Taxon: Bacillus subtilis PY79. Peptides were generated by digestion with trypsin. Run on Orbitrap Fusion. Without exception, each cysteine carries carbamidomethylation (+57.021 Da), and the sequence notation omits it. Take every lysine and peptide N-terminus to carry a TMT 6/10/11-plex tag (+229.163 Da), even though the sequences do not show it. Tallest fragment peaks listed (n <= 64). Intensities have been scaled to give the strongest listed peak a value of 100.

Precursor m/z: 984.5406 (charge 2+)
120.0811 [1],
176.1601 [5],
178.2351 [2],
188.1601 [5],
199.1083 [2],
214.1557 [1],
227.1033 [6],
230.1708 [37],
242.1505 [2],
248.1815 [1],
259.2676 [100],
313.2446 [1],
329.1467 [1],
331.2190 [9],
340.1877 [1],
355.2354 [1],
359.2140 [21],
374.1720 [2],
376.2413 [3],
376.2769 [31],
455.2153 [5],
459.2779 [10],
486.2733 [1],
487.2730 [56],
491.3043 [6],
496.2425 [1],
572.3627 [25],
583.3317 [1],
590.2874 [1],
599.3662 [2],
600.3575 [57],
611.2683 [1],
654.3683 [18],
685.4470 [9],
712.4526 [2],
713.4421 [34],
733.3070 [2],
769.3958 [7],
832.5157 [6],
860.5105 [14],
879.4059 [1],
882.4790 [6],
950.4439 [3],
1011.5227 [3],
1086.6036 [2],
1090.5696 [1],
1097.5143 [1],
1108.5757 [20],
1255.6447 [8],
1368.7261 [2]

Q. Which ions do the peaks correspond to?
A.
y1: 376.2769
y2: 491.3043
y3: 654.3683
y4: 769.3958
y5: 882.4790
y6: 1011.5227
y7: 1108.5757
y8: 1255.6447
y9: 1368.7261
b1: 359.2140
b2: 487.2730
b3: 600.3575
b4: 713.4421
b5: 860.5105
b7: 1086.6036
y7-18: 1090.5696
b3-17: 583.3317
a1: 331.2190
a2: 459.2779
a3: 572.3627
a4: 685.4470
a5: 832.5157
internal PE-28: 199.1083
internal QL-28: 214.1557
internal PE: 227.1033
internal QL: 242.1505
internal PEI: 340.1877
internal QLI: 355.2354
internal FPE: 374.1720
internal PEID: 455.2153
internal PEIDYD: 733.3070
Imm-F: 120.0811
cleaved tag: 230.1708

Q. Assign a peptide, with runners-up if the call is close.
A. EQLIFPEIDYDK
Match confidence: confident

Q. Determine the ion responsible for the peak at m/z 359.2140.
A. The peak at m/z 359.2140 belongs to b1, i.e. the first residue (E), charge 1+.

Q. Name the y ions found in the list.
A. y1, y2, y3, y4, y5, y6, y7, y8 and y9.